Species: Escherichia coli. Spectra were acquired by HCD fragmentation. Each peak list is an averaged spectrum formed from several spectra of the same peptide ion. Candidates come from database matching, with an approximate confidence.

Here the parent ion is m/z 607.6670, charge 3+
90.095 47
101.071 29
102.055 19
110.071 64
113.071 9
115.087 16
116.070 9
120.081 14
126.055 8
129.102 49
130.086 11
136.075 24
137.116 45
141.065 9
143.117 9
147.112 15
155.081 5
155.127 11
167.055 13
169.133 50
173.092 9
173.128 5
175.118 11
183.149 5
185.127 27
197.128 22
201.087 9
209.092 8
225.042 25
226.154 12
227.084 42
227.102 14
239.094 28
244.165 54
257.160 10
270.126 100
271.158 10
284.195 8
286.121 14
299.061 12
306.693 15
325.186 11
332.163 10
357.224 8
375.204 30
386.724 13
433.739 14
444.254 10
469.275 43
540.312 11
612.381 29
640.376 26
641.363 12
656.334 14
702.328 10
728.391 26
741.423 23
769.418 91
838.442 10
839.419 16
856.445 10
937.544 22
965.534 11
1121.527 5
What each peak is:
* 101.071 = immonium Q
* 102.055 = immonium E
* 129.102 = y1-H2O
* 130.086 = y1-NH3
* 147.112 = y1
* 173.128 = a2
* 226.154 = y2-H2O
* 244.165 = y2
* 271.158 = b5^2
* 325.186 = int. PVQ
* 357.224 = b3
* 433.739 = b8^2
* 444.254 = b4
* 469.275 = y4
* 540.312 = y5
* 612.381 = a6
* 640.376 = b6
* 641.363 = y6
* 728.391 = y7
* 741.423 = a7
* 769.418 = b7
* 838.442 = y8-H2O
* 839.419 = y8-NH3
* 856.445 = y8
* 937.544 = a9
* 965.534 = b9
Top candidate: LSRSPVEPVQSTAPQPK
Est. probability: 0.99
Alternative assignments: -
Calculated mass: 1819.9792 Da | Share of listed intensity explained: 43% | Cleavages seen: 13 of 16 | From protein: Outer membrane lipoprotein RcsF (rcsF, P69411) | Protein's organism: Escherichia coli | Stretches of unproven order: L1-R3, P14-Q15